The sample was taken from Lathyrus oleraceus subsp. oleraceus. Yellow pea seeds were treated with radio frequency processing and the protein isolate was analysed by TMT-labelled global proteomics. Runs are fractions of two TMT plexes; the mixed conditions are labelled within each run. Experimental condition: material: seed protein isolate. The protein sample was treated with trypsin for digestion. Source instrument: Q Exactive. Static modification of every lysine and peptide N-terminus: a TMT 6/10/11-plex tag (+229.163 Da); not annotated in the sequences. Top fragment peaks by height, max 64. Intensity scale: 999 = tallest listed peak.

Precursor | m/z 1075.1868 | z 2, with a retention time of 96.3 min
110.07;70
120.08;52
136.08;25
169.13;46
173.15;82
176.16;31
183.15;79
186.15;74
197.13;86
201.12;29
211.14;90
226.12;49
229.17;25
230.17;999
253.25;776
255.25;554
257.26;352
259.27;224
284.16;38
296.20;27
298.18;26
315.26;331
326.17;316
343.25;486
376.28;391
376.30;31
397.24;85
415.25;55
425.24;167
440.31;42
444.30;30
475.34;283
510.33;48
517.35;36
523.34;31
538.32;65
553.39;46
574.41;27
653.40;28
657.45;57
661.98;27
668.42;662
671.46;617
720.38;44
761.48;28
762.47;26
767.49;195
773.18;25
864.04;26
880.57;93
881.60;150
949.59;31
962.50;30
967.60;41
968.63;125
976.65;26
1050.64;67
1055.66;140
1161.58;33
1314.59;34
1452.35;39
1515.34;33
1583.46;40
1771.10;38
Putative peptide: LPLDVISTLSPLPVVK - 50%; else LPLDVISTISPLPVVK - 50%
The sequence fits with Ile and with Leu.
Precursor neutral mass: 2148.359 Da
Explained peaks (best match):
y1: 376.28
y2: 475.34
y3: 574.41
y4: 671.46
y6: 881.60
y7: 968.63
b1: 343.25
b2: 440.31
b3: 553.39
b4: 668.42
b5: 767.49
b6: 880.57
b7: 967.60
b7-H2O: 949.59
b8-H2O: 1050.64
a1: 315.26
PV-CO internal: 169.13
PL-CO internal: 183.15
PV internal: 197.13
IS internal: 201.12
PL internal: 211.14
PVV internal: 296.20
LSP internal: 298.18
PLD internal: 326.17
PLDV internal: 425.24
PLDVI internal: 538.32
cleaved tag: 230.17